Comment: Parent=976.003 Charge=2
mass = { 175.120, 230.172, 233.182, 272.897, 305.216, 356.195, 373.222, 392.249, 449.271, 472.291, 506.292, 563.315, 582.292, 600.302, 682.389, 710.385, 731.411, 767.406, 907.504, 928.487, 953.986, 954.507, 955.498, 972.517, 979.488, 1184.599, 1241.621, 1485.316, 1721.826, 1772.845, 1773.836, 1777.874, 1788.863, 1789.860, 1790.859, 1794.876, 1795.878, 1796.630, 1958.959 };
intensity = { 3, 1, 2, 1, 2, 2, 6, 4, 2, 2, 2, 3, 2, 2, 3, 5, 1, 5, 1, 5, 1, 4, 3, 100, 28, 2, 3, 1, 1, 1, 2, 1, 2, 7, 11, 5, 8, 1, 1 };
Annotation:
  175.120 y1
  373.222 y3
  472.291 y4
  731.411 y7
  972.517 y10
  1184.599 y12
  1241.621 y13
  392.249 b1
  449.271 b2
  506.292 b3
  563.315 b4
  710.385 b5
  767.406 b6
  979.488 b8
  356.195 y3-NH3
  954.507 y10-H2O
  955.498 y10-NH3
  682.389 a5
  305.216 intact tag
Likeliest peptide: [TMTpro]-SGGGFGPDPGSGTTVPTR (almost certain)
PTMs: a TMTpro tag on the N-terminus; Elemental formula: C77[13C]7H132N22[15N]2O29; Intensity explained: 76%; Bond coverage: 11 of 17; Source protein: Sentrin-specific protease 3 (Senp3, Q9EP97); Protein positions: 42-59; Protein's organism: Mus musculus; Precursor neutral mass: 1949.991 Da; Stretches of unproven order: P7-D8, P9-S11, G12-T14, P16-T17

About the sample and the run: The sample was taken from Mus musculus. The sample: run type: fraction series; material: cerebellum; fraction: 54. Digestion protease: trypsin. The fragmentation method was HCD, and the measurements were made on Orbitrap Exploris 480.